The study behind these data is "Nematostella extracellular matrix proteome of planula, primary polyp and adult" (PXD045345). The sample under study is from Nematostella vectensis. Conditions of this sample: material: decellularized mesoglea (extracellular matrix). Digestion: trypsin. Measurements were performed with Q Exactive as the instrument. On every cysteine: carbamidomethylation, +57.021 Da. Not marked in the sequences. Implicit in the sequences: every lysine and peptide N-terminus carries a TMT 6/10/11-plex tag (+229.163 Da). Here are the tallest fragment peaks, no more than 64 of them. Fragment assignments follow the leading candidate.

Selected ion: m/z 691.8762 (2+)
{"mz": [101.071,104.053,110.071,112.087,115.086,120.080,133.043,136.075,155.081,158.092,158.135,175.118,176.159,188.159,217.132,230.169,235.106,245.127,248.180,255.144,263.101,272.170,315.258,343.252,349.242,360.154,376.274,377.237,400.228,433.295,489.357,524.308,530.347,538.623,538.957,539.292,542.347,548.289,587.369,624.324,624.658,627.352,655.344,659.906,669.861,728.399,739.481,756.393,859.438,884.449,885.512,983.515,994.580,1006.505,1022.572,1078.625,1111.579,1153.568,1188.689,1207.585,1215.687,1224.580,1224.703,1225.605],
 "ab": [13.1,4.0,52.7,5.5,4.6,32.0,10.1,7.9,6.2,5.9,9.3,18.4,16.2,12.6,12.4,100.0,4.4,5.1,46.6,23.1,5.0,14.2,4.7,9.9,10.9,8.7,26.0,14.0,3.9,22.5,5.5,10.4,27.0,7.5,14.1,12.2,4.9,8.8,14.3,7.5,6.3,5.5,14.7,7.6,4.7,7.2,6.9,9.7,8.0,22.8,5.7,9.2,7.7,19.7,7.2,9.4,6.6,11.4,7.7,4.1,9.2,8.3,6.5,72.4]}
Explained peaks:
175.118 → y1 +R
272.170 → y2 +P
400.228 → y3 +Q
627.352 → y5 +QV
728.399 → y6 +T
859.438 → y7 +M
1006.505 → y8 +F
377.237 → b1 +F
524.308 → b2 +F
655.344 → b3 +M
756.393 → b4 +T
884.449 → b5 +Q
983.515 → b6 +V
1111.579 → b7 +Q
158.092 → y1-NH3
255.144 → y2-NH3
349.242 → a1
101.071 → imm(Q)
104.053 → imm(M)
112.087 → imm(R-NH3)
120.080 → imm(F)
230.169 → whole tag
Candidate: FFMTQVQPR
How sure: 99%
Also possible: -
PTMs: only the fixed ones; Elemental formula: C61[13C]4H100N15[15N]O15S; Theoretical neutral mass: 1381.7379 Da; Backbone bonds with an ion: 8 of 8; Taxon: Nematostella vectensis; Neutral mass: 1381.738 Da; Order taken from the database: none